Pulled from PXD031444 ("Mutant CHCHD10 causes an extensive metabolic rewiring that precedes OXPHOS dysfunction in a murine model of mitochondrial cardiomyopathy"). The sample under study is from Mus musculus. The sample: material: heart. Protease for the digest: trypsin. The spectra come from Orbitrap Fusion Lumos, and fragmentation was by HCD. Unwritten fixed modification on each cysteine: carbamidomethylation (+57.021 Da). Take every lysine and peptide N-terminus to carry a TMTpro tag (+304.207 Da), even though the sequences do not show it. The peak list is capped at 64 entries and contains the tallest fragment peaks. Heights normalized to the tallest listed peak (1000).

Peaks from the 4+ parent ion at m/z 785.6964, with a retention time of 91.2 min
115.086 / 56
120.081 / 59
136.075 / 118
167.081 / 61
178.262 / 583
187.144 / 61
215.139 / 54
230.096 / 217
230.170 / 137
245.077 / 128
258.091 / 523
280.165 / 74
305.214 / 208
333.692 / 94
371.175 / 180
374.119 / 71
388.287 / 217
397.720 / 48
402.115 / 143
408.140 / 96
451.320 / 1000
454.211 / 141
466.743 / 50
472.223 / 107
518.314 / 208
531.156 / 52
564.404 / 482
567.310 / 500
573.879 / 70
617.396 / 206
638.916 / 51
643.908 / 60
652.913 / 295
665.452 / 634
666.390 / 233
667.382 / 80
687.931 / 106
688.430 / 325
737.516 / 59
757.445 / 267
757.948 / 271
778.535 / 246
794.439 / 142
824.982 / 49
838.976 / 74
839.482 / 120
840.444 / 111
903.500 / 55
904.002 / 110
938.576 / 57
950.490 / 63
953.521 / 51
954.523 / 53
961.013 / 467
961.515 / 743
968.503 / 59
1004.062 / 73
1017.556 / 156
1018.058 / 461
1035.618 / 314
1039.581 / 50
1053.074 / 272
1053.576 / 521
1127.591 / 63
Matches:
1. FDVQSSLKYEDLAPCITLK	0.99
Explained intensity: 68%; From protein: Tripeptidyl-peptidase 2 (Tpp2, Q64514); Taxon: Mus musculus; Measured neutral mass: 3138.756 Da; Residues whose order the peaks leave open: F1-D2, V3-Q4, L7-K8, P14-C15
Interpreted peaks:
- 451.320: y1+
- 564.404: y2+
- 665.452: y3+
- 778.535: y4+
- 1035.618: y6+
- 518.314: y6++
- 567.310: b2+
- 794.439: b4+
- 968.503: b6+
- 757.445: b8++
- 838.976: b9++
- 903.500: b10++
- 961.013: b11++
- 1017.556: b12++
- 1053.074: b13++
- 950.490: b6-H2O+
- 187.144: internal IT-CO
- 215.139: internal IT
- 230.096: internal PC-CO
- 245.077: internal ED
- 258.091: internal PC
- 371.175: internal PCI
- 408.140: internal YED
- 472.223: internal PCIT
- 840.444: internal KYED
- 120.081: imm(F)
- 136.075: imm(Y)
- 305.214: intact tag
- 757.948: b8++ iso1
- 839.482: b9++ iso1
- 904.002: b10++ iso1
- 961.515: b11++ iso1
- 1053.576: b13++ iso1